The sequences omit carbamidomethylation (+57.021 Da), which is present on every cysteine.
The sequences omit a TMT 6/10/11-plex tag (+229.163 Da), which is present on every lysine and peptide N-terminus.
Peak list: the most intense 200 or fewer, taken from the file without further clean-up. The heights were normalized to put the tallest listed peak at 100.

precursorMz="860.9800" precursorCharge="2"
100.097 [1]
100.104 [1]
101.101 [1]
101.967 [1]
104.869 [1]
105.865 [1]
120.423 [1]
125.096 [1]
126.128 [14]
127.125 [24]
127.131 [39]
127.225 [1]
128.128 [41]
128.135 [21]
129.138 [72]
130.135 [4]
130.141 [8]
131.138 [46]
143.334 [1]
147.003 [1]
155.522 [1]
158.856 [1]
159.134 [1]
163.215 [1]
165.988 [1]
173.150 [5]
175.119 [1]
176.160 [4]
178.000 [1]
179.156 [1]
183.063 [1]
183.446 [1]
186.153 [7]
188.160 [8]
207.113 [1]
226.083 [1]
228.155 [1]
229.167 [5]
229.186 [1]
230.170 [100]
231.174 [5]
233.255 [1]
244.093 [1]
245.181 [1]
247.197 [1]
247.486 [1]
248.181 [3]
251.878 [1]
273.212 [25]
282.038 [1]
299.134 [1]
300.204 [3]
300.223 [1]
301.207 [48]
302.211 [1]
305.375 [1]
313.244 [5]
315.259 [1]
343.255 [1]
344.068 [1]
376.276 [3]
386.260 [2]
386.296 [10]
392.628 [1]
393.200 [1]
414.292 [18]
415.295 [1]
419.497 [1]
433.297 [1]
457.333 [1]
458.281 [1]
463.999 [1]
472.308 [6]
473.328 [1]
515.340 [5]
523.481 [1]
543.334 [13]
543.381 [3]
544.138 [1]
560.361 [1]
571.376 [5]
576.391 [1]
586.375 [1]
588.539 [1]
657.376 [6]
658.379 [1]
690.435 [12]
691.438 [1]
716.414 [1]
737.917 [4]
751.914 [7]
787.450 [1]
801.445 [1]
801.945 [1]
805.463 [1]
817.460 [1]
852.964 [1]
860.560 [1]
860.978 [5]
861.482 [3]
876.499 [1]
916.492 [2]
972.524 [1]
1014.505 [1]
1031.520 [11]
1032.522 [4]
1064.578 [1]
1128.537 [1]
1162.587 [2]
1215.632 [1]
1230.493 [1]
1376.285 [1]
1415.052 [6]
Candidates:
1. AIENSTADNKVT - 99%
Elemental formula: C67[13C]8H127N17[15N]2O26 | Calculated mass: 1719.9409 Da | Explained intensity: 84% | Bonds covered: 10 of 11 | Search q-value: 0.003 | Measured neutral mass: 1719.945 Da | Residues the ladder does not order: S5-T6
Labelled peaks: reporter (126.128) | reporter (127.125) | reporter (127.131) | reporter (128.128) | reporter (128.135) | reporter (129.138) | reporter (130.135) | reporter (130.141) | reporter (131.138) | int. EN-H2O (226.083) | whole tag (230.170) | whole tag M+1 (231.174) | int. EN (244.093) | a1+ (273.212) | b1+ (301.207) | b1+ M+1 (302.211) | a2+ (386.296) | b2+ (414.292) | b2+ M+1 (415.295) | int. KV (457.333) | int. NK (472.308) | a3+ (515.340) | b3+ (543.334) | int. NKV (571.376) | y3+ (576.391) | b4+ (657.376) | b4+ M+1 (658.379) | y4+ (690.435) | y4+ M+1 (691.438) | b10++ (751.914) | y5-H2O+ (787.450) | b11++ (801.445) | b11++ M+1 (801.945) | y5+ (805.463) | precursor++ (860.978) | precursor++ M+1 (861.482) | y6+ (876.499) | b7+ (916.492) | b8+ (1031.520) | b8+ M+1 (1032.522) | y8+ (1064.578) | b9-NH3+ (1128.537)

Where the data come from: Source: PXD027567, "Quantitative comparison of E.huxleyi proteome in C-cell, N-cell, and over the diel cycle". organism=Emiliania huxleyi. Digestion: trypsin. The mass spectrometer used was Q Exactive HF, with HCD as the fragmentation method.